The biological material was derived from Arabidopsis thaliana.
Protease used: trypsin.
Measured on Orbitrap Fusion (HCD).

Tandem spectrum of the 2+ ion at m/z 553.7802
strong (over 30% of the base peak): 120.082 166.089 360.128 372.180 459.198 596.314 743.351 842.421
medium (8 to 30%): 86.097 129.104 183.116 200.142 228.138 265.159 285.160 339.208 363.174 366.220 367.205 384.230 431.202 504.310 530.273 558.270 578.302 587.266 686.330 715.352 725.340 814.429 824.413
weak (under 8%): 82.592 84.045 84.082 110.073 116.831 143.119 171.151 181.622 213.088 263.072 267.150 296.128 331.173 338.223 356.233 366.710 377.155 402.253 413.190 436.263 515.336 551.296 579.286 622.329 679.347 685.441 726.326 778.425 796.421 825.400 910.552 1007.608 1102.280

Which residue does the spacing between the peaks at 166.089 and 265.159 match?
The residue mass of valine (V) is 99.068, which matches the gap of 99.070.

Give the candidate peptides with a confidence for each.
* QVGVPDM(+15.99)VVF (99%)

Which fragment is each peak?
y_1+ at 166.089 | y_2+ at 265.159 | b_2+ at 228.138 | b_3+ at 285.160 | b_4+ at 384.230 | b_6+ at 596.314 | b_7+ at 743.351 | b_8+ at 842.421 | b_3-H2O+ at 267.150 | b_4-H2O+ at 366.220 | b_4-NH3+ at 367.205 | b_6-H2O+ at 578.302 | b_6-NH3+ at 579.286 | b_7-CH4SO+ at 679.347 | b_7-H2O+ at 725.340 | b_7-NH3+ at 726.326 | b_8-CH4SO+ at 778.425 | b_8-H2O+ at 824.413 | b_8-NH3+ at 825.400 | a_2+ at 200.142 | a_4+ at 356.233 | a_7+ at 715.352 | a_8+ at 814.429 | int. PD at 213.088 | int. DM(+15.99) at 263.072 | int. PDM(+15.99) at 360.128 | int. VPDM(+15.99) at 459.198 | int. PDM(+15.99)VV at 558.270 | imm Q-NH3 at 84.045 | imm F at 120.082

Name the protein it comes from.
Elongation factor Tu, chloroplastic (TUFA, P17745), residues 192 to 201 (not unique: other genes encoding it, 2).

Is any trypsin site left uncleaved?
None were missed.